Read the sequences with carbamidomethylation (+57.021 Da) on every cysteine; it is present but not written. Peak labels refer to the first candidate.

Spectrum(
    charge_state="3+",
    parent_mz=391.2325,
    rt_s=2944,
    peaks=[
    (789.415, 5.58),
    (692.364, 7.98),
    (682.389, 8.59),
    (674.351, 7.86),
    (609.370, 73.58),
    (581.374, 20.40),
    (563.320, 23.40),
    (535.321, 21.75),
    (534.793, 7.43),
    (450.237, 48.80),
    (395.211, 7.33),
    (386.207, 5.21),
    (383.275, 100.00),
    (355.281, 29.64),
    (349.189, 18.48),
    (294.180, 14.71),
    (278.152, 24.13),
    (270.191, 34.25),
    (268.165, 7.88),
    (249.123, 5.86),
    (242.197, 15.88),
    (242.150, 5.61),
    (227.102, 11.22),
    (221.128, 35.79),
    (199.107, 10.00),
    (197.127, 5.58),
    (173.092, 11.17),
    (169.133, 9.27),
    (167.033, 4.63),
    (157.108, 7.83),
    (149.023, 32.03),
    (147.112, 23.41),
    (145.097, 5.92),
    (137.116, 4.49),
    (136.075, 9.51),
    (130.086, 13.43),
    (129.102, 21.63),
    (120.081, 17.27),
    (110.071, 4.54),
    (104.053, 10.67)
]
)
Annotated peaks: 383.275 = b3 | 609.370 = b5 | 450.237 = y4 | 270.191 = b2 | 355.281 = a3 | 278.152 = y2 | 147.112 = y1 | 563.320 = y5 | 129.102 = y1-H2O | 581.374 = a5 | 349.189 = y3 | 242.197 = a2 | 130.086 = y1-NH3 | 227.102 = internal-PE | 173.092 = internal-TA | 104.053 = imm. M | 199.107 = internal-PE-CO | 692.364 = y6 | 674.351 = y6-H2O | 395.211 = y7(2+) | 145.097 = internal-TA-CO | 789.415 = y7 | 386.207 = y7-H2O(2+)
Proposed sequence: RIIPEITAMK 99%
Calculated monoisotopic mass: 1170.6795 Da
Bonds covered: 8 of 9
From protein: DNA topoisomerase 2-beta (TOP2B, Q02880)
Location: 1241-1250
Organism: Homo sapiens
Measured neutral mass: 1170.676 Da

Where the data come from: Sampled organism(s): Homo sapiens. The peptides result from digestion with trypsin. Fragmentation by HCD.